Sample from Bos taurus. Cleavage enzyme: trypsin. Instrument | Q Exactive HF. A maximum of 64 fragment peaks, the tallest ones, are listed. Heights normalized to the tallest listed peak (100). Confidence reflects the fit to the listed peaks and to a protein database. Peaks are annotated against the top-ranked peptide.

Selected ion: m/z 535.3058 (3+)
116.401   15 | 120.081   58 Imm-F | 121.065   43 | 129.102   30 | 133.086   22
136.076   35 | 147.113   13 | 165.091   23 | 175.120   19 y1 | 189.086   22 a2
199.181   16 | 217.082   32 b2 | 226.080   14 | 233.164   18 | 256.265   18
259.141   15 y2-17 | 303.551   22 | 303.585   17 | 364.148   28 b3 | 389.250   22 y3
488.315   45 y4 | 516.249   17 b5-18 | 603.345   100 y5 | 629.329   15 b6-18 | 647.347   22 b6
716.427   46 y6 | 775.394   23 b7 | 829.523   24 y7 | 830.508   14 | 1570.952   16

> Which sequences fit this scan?
- SEFIGLQLLDVLTR (99%)

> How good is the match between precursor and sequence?
Theoretical m/z 535.3066; mass error -1.6 ppm.

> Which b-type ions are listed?
b2, b3, b6 and b7.

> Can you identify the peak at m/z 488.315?
m/z 488.315 corresponds to y4, i.e. the last 4 residues (VLTR), charge 1+.

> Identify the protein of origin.
Inverted formin-2 (INF2, A0AAA9SIE1), residues 251 to 264.